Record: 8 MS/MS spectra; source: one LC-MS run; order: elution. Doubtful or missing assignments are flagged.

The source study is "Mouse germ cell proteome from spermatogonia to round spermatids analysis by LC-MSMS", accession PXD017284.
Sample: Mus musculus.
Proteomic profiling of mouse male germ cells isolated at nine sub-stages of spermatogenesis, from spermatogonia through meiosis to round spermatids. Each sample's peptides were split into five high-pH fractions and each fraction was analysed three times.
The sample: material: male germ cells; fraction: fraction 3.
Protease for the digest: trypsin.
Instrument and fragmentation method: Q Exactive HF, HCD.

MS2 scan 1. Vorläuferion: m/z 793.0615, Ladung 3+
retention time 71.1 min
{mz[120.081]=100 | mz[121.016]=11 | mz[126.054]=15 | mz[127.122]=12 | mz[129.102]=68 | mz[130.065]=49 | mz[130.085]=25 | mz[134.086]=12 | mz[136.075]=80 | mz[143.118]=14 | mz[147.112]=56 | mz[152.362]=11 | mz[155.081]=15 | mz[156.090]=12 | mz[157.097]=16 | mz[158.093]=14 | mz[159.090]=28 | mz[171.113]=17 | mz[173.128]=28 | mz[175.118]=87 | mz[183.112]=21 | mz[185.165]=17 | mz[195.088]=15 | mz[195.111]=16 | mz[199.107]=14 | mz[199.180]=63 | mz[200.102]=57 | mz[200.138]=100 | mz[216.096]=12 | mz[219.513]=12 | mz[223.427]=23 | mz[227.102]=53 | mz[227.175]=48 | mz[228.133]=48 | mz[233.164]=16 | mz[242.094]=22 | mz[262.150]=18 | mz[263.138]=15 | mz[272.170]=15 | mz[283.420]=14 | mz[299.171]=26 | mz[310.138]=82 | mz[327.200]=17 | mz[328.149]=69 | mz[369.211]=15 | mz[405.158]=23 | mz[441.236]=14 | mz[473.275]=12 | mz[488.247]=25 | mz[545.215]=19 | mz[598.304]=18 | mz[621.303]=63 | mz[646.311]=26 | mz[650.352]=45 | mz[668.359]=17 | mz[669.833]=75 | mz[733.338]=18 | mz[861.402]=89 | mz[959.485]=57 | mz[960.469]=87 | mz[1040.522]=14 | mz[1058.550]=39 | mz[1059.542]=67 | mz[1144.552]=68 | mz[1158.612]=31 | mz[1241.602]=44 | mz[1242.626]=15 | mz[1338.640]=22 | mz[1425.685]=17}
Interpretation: NLPETIPWSPPPSVGASGTPESR with an M+1 precursor
Certainty: confident, 99%
Molecular formula: C105H162N28O35
Matched intensity: 44%
Protein match: Serine/threonine-protein kinase N1 (Pkn1, P70268)
Order not fixed by the main ion series: N1-L2, P3-I6, P7-W8, P12-S13, G15-A16, G18-T19, P20-E21
Fragment matches:
y1+	175.118
y2+	262.150
y4+	488.247
y6+	646.311
y7+	733.338
y9+	861.402
y10+	960.469
y12+	1144.552
y13+	1241.602
y13++	621.303
y14+	1338.640
y14++	669.833
y15+	1425.685
b2+	228.133
b6+	668.359
y1-NH3+	158.093
b6-H2O+	650.352
a2+	200.138
internal GAS	216.096
internal PET-H2O	310.138
internal PET	328.149
W immonium	159.090

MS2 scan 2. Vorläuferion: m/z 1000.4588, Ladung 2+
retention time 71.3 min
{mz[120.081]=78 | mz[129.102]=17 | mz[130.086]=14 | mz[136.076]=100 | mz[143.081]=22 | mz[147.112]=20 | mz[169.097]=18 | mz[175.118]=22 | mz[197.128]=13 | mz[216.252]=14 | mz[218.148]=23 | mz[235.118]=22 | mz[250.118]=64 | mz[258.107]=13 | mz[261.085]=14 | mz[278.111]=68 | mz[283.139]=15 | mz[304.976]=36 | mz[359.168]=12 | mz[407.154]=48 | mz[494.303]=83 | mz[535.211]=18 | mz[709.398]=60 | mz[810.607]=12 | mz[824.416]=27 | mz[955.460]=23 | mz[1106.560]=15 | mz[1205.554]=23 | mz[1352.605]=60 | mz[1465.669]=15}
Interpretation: NYEQLFSYMN[Deamidated]SQPHLK
Certainty: confident, 99%
Molecular formula: C90H130N22O28S
Matched intensity: 78%
Protein match: Alpha-mannosidase 2 (Man2a1, P27046)
Order not fixed by the main ion series: N1-Y2, S7-Y8, S11-Q12, P13-L15
Fragment matches:
y1+	147.112
y4+	494.303
y6+	709.398
y7+	824.416
y8+	955.460
y10+	1205.554
y11+	1352.605
b2+	278.111
b3+	407.154
b4+	535.211
y1-H2O+	129.102
y1-NH3+	130.086
b2-NH3+	261.085
a2+	250.118
internal PH	235.118
internal EQ	258.107
F immonium	120.081
Y immonium	136.076

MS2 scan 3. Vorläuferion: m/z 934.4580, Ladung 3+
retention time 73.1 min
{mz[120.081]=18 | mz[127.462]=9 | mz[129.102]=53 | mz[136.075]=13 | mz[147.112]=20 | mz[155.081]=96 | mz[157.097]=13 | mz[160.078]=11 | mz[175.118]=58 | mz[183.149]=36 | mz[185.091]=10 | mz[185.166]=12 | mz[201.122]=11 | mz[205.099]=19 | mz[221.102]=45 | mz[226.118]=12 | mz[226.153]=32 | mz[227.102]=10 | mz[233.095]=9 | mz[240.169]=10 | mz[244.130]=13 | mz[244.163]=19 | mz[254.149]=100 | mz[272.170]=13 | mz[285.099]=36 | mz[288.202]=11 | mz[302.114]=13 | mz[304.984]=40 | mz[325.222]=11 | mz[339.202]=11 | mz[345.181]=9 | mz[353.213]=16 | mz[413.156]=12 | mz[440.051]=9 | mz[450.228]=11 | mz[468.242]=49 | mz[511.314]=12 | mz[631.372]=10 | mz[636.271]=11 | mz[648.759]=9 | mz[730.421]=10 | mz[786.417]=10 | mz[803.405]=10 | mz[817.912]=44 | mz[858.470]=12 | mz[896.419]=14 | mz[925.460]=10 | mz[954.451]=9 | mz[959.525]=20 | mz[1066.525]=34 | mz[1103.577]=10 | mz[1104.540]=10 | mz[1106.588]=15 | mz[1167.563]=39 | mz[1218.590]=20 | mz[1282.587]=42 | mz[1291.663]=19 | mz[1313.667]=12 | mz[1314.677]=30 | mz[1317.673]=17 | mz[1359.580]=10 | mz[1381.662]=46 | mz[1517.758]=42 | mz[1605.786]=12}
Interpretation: M[Oxidation]HQGQLEIDKSPEGQFTQLMTLPR with an M+1 precursor
Certainty: probable, 90%
Molecular formula: C120H194N34O39S2
Matched intensity: 21%
Protein match: Phosphatidate cytidylyltransferase, mitochondrial (Tamm41, Q3TUH1)
Order not fixed by the main ion series: M1-H2, G4-S11, P12-E13, G14-Q15, L19-L22
Fragment matches:
y1+	175.118
y2+	272.170
y6+	730.421
y7+	858.470
y8+	959.525
y9+	1106.588
y11+	1291.663
y13+	1517.758
b2+	285.099
b3+	413.156
b2-CH4SO+	221.102
F immonium	120.081

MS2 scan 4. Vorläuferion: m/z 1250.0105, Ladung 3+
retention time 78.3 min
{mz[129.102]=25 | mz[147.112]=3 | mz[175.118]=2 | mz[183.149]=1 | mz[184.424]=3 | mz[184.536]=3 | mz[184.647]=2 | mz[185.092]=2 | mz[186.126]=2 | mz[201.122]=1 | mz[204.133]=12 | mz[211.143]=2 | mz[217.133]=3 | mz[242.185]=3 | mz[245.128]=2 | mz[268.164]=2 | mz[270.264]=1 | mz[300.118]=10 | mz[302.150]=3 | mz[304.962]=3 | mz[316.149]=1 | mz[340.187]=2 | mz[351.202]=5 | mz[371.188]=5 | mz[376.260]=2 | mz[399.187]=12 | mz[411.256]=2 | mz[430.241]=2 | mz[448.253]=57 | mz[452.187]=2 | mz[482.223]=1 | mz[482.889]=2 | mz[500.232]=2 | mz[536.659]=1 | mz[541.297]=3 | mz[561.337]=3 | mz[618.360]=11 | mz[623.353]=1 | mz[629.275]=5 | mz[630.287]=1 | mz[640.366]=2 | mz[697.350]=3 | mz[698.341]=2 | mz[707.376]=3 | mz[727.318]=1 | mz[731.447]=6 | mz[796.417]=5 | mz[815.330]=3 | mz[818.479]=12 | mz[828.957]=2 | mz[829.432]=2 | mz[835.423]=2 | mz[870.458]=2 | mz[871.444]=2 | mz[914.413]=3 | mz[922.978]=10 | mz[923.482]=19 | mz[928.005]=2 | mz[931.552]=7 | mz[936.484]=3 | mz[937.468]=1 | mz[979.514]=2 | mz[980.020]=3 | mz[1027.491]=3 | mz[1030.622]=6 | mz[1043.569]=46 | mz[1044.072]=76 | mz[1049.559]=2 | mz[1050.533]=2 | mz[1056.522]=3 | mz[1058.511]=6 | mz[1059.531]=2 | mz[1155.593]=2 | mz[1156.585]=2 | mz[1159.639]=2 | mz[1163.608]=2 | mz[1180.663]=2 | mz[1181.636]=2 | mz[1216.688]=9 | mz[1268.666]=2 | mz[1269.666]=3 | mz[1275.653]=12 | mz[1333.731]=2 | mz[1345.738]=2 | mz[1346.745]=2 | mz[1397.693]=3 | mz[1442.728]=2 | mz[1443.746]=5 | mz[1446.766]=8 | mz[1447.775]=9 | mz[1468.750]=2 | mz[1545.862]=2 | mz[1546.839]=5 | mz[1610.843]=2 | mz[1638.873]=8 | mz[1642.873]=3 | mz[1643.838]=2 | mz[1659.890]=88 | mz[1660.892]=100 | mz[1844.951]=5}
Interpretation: unassigned

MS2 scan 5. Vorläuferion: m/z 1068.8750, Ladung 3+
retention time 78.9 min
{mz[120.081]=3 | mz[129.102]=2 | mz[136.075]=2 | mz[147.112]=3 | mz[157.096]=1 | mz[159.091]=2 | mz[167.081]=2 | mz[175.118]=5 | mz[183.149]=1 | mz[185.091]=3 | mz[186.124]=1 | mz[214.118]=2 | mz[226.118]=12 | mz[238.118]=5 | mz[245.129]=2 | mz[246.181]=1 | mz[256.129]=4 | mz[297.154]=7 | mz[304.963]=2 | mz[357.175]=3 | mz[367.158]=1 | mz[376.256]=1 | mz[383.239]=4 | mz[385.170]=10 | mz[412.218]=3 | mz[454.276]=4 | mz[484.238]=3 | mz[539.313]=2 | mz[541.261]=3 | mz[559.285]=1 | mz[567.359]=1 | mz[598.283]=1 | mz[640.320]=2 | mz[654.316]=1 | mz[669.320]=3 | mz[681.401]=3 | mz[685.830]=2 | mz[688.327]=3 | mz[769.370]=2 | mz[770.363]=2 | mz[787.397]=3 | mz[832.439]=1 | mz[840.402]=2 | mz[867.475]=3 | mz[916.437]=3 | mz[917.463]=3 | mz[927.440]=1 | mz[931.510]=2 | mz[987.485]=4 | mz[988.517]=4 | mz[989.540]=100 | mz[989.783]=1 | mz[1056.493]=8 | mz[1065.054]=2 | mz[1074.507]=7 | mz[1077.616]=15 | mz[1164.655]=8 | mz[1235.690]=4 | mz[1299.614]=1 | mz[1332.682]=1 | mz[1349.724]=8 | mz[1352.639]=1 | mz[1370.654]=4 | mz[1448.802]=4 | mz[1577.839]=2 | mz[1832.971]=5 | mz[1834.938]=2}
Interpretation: FPSNLEVEASPQAPSAEVNASPLWNLAHVK with an M+2 precursor
Certainty: confident, 98%
Molecular formula: C144H220N38O45
Matched intensity: 49%
Protein match: STAGA complex 65 subunit gamma (Supt7l, Q9CZV5)
Order not fixed by the main ion series: F1-P2, S3-L5, P11-Q12, P14-A16, P22-L23
Fragment matches:
y1+	147.112
y2+	246.181
y3+	383.239
y4+	454.276
y5+	567.359
y6+	681.401
y7+	867.475
y9+	1077.616
y9++	539.313
y10+	1164.655
y11+	1235.690
y12+	1349.724
y13+	1448.802
y14+	1577.839
y17+	1832.971
y20++	1065.054
b2+	245.129
b5+	559.285
b6+	688.327
b7+	787.397
b8+	916.437
b9+	987.485
b10+	1074.507
b12+	1299.614
b13+	1370.654
y1-H2O+	129.102
b7-NH3+	770.363
b10-H2O+	1056.493
b13-H2O+	1352.639
internal ASP-H2O	238.118
internal ASP	256.129
internal PQA	297.154
internal NLE	357.175
internal EASP	385.170
internal PSNL	412.218
internal PSAEV	484.238
internal PSNLE	541.261
internal PSAEVN	598.283
F immonium	120.081
W immonium	159.091

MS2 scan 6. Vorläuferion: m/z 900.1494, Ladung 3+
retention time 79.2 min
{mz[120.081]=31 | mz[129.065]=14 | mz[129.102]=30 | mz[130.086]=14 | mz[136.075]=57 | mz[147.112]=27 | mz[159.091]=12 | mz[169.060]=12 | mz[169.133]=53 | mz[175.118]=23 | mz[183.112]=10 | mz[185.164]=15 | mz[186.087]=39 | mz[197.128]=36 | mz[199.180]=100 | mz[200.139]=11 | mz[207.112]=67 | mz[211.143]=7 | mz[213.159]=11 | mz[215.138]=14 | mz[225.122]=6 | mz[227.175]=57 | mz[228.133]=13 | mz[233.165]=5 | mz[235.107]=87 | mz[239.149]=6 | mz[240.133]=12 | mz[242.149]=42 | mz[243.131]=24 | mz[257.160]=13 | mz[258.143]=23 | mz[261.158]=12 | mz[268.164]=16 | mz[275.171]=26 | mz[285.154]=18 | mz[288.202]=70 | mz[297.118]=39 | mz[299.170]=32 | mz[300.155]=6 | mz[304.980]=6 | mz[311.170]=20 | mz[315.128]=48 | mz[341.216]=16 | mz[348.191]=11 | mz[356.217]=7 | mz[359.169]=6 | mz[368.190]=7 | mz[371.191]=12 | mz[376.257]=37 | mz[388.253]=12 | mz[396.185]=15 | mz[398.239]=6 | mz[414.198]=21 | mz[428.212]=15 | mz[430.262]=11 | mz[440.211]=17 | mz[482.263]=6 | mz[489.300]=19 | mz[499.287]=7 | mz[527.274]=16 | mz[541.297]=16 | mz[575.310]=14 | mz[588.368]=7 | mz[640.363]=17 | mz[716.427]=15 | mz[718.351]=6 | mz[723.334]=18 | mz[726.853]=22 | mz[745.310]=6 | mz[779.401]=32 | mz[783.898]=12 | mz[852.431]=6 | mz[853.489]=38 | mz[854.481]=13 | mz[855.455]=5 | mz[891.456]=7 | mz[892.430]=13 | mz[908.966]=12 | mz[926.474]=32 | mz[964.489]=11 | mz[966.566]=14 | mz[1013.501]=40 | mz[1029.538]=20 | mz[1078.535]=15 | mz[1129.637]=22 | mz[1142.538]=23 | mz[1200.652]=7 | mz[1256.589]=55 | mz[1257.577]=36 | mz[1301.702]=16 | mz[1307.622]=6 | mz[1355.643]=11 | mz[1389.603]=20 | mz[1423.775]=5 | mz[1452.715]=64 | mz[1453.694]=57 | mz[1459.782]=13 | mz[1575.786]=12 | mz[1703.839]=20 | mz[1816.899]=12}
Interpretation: LLEGQVIQLEDGTTAYIHQVTIQK with an M+1 precursor
Certainty: confident, 99%
Molecular formula: C120H197N31O39
Matched intensity: 39%
Order not fixed by the main ion series: G4-Q5, I7-Q8, E10-D11, G12-T13
Fragment matches:
y1+	147.112
y2+	275.171
y3+	388.253
y4+	489.300
y5+	588.368
y6+	716.427
y7+	853.489
y8+	966.566
y9+	1129.637
y10+	1200.652
y11+	1301.702
y13+	1459.782
y15+	1703.839
y15++	852.431
y16++	908.966
y18++	1029.538
b2+	227.175
b3+	356.217
b5+	541.297
b6+	640.363
y1-H2O+	129.102
y1-NH3+	130.086
y2-H2O+	257.160
y2-NH3+	258.143
y14-NH3++	779.401
y17-NH3++	964.489
a2+	199.180
internal GQV	285.154
internal EGQ-H2O	297.118
internal LEG	300.155
internal EGQ	315.128
internal QVI	341.216
internal AYI	348.191
internal QLE	371.191
internal GQVI	398.239
internal EGQV	414.198
internal LEGQ	428.212
Y immonium	136.075

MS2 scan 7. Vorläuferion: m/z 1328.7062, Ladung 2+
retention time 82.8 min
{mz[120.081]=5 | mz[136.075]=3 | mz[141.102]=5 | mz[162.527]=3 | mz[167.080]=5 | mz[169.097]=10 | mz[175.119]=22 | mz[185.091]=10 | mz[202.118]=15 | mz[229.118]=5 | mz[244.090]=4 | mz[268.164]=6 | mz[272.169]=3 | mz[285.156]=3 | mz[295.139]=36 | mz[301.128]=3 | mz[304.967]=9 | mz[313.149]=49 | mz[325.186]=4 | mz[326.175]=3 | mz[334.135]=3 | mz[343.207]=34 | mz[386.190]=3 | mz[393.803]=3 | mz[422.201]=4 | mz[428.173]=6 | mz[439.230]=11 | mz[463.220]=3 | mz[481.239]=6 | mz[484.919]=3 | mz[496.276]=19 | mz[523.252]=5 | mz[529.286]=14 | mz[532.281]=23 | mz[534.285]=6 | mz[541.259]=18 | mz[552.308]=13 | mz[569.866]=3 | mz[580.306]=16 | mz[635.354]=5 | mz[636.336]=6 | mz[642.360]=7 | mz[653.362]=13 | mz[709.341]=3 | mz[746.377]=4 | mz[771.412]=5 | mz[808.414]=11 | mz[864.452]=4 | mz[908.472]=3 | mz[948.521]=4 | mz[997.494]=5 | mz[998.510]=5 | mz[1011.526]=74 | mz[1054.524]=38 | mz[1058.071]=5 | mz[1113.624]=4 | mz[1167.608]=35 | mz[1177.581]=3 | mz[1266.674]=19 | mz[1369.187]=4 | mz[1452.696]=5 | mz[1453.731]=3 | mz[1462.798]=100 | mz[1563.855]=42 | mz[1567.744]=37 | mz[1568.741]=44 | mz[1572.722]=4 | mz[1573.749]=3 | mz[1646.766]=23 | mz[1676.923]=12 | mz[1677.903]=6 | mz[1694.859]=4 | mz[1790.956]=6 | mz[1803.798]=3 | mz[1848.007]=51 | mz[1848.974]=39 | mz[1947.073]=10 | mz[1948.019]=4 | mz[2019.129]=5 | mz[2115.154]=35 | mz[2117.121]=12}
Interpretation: LDPSQPAVGNLTPVVLGPEELWPAR with an M+1 precursor
Certainty: confident, 99%
Molecular formula: C121H191N31O36
Matched intensity: 61%
Protein match: Caspase-9 (Casp9, Q8C3Q9)
Order not fixed by the main ion series: L1-D2, S4-Q5, P6-A7, P13-V14, P18-E19, P23-A24
Fragment matches:
y1+	175.119
y3+	343.207
y4+	529.286
y5+	642.360
y6+	771.412
y8+	997.494
y9+	1054.524
y10+	1167.608
y11+	1266.674
y13+	1462.798
y14+	1563.855
y15+	1676.923
y16+	1790.956
y17+	1848.007
y18+	1947.073
y20+	2115.154
y20++	1058.071
b2+	229.118
b3+	326.175
b5+	541.259
b7+	709.341
b8+	808.414
b5-H2O+	523.252
internal PA-CO	141.102
internal PS-H2O	167.080
internal PA	169.097
internal PS	185.091
internal PAV	268.164
internal GNL	285.156
internal PSQ-H2O	295.139
internal PSQ	313.149
internal PAVG	325.186
internal DPSQ	428.173
internal PAVGN	439.230
internal PSQPA	481.239
internal PAVGNL	552.308
internal PSQPAV	580.306

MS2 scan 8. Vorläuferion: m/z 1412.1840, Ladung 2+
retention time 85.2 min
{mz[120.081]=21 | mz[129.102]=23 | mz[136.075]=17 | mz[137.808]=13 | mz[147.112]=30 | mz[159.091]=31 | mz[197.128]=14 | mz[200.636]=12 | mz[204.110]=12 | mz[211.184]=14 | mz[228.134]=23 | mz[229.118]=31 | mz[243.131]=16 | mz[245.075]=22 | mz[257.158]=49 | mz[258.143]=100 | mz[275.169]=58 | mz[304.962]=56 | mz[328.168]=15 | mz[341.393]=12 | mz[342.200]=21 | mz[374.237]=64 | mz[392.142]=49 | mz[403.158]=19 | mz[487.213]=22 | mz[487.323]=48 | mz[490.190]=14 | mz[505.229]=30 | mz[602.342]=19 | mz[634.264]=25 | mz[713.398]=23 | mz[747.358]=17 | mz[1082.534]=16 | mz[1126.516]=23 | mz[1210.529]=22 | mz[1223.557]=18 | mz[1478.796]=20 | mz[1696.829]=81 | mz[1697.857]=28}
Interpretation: EDFLEIQNHPFFESLSWTDLVQK with an M+1 precursor
Certainty: confident, 99%
Molecular formula: C131H188N30O40
Matched intensity: 74%
Protein match: Serine/threonine-protein kinase Sgk3 (Sgk3, Q9ERE3)
Order not fixed by the main ion series: E1-D2, Q7-H9, F11-T18
Fragment matches:
y1+	147.112
y2+	275.169
y3+	374.237
y4+	487.323
y5+	602.342
y14+	1696.829
b2+	245.075
b3+	392.142
b4+	505.229
b5+	634.264
b6+	747.358
b9+	1126.516
b10+	1223.557
y1-H2O+	129.102
y2-H2O+	257.158
y2-NH3+	258.143
b4-H2O+	487.213
internal VQ	228.134
internal DL	229.118
internal LE	243.131
internal WTD	403.158
internal SWTD	490.190
F immonium	120.081
W immonium	159.091